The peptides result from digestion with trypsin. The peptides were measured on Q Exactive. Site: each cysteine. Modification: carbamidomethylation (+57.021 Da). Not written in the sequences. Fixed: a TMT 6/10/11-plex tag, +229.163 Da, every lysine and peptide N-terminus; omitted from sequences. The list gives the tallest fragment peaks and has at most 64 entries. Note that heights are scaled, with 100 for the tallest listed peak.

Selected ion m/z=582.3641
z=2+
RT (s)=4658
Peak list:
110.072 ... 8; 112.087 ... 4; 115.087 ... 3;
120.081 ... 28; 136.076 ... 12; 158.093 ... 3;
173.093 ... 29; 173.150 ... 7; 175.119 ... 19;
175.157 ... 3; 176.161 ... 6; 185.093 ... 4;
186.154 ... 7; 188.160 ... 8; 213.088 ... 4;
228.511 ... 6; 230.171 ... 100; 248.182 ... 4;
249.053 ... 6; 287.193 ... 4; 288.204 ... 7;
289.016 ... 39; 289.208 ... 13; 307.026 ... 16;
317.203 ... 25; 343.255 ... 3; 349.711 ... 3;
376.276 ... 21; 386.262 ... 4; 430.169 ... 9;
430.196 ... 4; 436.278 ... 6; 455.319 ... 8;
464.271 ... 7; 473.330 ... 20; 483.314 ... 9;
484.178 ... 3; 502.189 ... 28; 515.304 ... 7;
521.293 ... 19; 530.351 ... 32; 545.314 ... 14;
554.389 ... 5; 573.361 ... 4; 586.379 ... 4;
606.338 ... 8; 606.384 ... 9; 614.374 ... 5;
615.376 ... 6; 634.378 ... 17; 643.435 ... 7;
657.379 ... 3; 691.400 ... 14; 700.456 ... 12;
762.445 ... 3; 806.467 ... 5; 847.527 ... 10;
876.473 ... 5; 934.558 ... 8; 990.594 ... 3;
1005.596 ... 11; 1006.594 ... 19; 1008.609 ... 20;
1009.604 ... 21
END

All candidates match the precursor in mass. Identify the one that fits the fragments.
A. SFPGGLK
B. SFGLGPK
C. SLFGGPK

Choice B (SFGLGPK). Matched b and y ions: 5 for A, 11 for B and 7 for C.

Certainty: almost certain, 99%
Ions assigned: imm. F 120.081, whole tag 230.171, a1 289.208, b1 317.203, y1 376.276, a2 436.278, y2-18 455.319, b2 464.271, y2 473.330, b3 521.293, y3 530.351, precursor-18^2 573.361, a4 606.384, b4 634.378, y4 643.435, b5 691.400, y5 700.456, y6 847.527